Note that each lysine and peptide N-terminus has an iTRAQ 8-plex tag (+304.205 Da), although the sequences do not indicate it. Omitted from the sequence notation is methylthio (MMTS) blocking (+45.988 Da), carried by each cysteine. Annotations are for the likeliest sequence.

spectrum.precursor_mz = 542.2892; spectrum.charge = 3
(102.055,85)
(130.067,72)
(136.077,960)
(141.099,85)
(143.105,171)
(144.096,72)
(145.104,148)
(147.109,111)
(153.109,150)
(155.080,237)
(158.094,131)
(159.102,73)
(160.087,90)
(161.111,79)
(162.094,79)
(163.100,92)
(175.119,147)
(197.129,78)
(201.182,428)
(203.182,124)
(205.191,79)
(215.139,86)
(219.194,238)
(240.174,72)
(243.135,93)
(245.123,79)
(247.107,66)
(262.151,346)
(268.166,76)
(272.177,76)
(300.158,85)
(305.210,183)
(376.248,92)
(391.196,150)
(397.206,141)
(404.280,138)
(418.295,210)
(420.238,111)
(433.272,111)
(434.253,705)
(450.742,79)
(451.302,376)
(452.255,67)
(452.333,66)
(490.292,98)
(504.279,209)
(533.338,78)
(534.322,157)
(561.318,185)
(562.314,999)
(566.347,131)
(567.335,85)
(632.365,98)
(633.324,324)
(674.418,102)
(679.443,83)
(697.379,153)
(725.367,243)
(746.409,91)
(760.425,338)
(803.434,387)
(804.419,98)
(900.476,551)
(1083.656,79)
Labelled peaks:
102.055	imm. E
136.077	imm. Y
155.080	internal PG
158.094	y1-17
175.119	y1
215.139	internal IE-28
243.135	internal IE
245.123	y2-17
262.151	y2
268.166	internal PGI
300.158	internal GIE
391.196	y3
397.206	internal PGIE
434.253	b1
450.742	y8^2+
504.279	y4
534.322	a2
562.314	b2
633.324	y5
697.379	a3
725.367	b3
746.409	y6
803.434	y7
804.419	b4-18
900.476	y8
Assignment: EQYPGIEIESR, 99%
Formula: C64[13C]7H113N18[15N]O24 | Monoisotopic mass: 1623.8411 Da | Precursor error: +2.9 ppm | Intensity explained: 57% | Backbone bonds with an ion: 10 of 10 | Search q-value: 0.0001 | Protein: Migration and invasion enhancer 1 (MIEN1, Q9BRT3) | Protein positions: 48-58 | Protein's organism: Homo sapiens

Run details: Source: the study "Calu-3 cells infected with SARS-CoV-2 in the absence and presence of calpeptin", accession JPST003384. The sample is from Homo sapiens. Conditions of this sample: strain: Calu-3; material: cells. The digest was prepared with trypsin. Mass spectrometer: TripleTOF 5600.